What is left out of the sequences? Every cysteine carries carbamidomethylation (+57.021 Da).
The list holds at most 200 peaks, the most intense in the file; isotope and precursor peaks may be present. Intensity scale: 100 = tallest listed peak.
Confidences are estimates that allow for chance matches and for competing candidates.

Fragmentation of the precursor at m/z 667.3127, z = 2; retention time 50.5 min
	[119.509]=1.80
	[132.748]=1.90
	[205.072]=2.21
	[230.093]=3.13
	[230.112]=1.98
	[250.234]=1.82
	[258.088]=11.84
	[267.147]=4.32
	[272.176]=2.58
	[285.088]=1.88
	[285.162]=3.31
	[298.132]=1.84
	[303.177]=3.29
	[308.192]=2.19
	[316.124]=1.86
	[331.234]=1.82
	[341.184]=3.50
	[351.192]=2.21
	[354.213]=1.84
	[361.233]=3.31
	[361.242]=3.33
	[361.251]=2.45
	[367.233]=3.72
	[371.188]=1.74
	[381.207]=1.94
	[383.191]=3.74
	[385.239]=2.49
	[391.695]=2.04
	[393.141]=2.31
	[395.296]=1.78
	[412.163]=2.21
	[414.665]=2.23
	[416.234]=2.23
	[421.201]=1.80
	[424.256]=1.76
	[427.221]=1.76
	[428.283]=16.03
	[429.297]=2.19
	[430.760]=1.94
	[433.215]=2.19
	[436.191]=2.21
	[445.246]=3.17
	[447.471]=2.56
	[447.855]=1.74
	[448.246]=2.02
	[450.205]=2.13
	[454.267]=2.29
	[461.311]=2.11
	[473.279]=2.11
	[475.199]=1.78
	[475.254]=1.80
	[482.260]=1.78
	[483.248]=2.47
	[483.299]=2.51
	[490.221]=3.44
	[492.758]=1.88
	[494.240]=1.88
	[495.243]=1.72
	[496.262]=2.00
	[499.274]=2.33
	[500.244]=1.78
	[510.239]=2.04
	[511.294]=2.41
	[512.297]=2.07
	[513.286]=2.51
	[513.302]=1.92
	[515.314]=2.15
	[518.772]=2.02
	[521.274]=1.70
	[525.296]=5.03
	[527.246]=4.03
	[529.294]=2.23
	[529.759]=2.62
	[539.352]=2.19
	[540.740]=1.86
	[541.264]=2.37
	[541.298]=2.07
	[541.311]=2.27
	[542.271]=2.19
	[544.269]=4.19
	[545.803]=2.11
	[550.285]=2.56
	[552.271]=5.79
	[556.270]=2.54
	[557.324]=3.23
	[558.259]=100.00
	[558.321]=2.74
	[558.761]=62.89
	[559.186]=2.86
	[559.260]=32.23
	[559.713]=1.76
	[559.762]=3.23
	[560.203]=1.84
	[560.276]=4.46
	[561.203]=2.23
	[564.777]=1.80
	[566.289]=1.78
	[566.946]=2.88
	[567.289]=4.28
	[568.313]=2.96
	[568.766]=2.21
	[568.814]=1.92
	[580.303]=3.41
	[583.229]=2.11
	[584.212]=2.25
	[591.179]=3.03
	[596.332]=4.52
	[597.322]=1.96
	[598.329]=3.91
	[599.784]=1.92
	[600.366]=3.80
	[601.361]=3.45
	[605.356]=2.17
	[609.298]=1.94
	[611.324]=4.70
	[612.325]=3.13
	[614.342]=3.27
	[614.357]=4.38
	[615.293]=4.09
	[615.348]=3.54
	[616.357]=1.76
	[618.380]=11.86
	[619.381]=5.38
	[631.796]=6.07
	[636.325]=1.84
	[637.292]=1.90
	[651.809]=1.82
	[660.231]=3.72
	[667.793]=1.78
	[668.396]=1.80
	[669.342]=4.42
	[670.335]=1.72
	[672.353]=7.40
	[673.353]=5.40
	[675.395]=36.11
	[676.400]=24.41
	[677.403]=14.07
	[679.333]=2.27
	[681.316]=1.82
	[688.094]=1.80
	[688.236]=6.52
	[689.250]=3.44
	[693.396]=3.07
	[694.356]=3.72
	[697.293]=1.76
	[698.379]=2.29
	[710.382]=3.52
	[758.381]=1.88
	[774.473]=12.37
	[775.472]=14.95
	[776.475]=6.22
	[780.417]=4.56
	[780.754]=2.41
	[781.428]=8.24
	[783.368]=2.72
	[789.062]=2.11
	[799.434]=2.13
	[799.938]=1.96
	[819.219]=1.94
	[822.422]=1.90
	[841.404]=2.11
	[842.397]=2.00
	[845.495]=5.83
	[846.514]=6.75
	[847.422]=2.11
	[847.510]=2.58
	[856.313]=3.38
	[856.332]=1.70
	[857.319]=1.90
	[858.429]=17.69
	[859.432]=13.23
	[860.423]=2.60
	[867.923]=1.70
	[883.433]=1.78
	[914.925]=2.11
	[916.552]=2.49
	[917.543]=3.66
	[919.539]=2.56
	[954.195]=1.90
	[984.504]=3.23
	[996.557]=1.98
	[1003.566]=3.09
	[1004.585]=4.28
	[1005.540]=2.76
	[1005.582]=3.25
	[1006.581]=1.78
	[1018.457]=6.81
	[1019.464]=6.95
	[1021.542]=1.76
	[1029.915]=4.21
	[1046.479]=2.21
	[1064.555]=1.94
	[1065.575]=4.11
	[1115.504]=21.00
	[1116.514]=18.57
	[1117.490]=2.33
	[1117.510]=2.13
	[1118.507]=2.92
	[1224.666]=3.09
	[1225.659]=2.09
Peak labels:
331.23 y3+
421.20 y7-NH3++
428.28 y4+
557.32 y5+
558.26 y9++
558.76 y9++ M+1
559.26 y9++ M+2
559.76 y9++ M+3
591.18 internal-CWDE
631.80 y10++
672.35 y6+
673.35 y6+ M+1
688.24 internal-PCWDE
841.40 y7-NH3+
858.43 y7+
859.43 y7+ M+1
1018.46 y8+
1019.46 y8+ M+1
1115.50 y9+
1116.51 y9+ M+1
1117.51 y9+ M+2
1118.51 y9+ M+3
Interpretation: AFPCWDEPAIK (confident, 99%)
Formula: C62H88N14O17S; Theoretical neutral mass: 1332.6173 Da; Share of listed intensity explained: 37%; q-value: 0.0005; Protein: Puromycin-sensitive aminopeptidase (NPEPPS, P55786); Residues: 187-197; Organism: Homo sapiens; Neutral mass: 1332.611 Da

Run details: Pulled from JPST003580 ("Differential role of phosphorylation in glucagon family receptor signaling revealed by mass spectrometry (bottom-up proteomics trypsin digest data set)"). Species: Homo sapiens. Conditions of this sample: strain: FreeStyle 293-F; material: cells; treatment: GIP (1-42); dose: 1 µM; time: 10 min. enzyme=trypsin.